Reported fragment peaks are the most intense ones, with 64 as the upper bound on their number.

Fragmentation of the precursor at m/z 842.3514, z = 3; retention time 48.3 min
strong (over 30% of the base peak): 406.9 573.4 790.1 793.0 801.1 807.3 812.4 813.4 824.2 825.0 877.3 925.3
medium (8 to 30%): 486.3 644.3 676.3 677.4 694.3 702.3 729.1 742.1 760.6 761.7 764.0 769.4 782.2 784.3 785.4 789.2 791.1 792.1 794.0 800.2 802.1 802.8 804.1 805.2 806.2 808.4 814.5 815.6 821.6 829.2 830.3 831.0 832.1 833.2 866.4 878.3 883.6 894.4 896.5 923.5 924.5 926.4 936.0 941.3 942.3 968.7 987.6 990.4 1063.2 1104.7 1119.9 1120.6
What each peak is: 486.3 y6; 573.4 y7; 644.3 y8; 812.4 y10; 406.9 y10(2+); 883.6 y11; 801.1 y18(2+); 925.3 b9; 941.3 b19(2+); 866.4 y19(2+) or y11-NH3; 813.4 y10+i; 926.4 b9+i
Putative IDs:
1. MYQGAGADMPGGM(ox)DEDAPAASGGAGPK (fair)
2. MYQGAGADM(ox)PGGMDEDAPAASGGAGPK (speculative)
3. M(ox)YQGAGADMPGGMDEDAPAASGGAGPK (speculative)
Same sequence; the site is what is uncertain.
Measured neutral mass: 2524.032 Da

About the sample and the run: Protease used: trypsin. Note that fragmentation was by CID. Fragment m/z values are accurate only to about 0.5.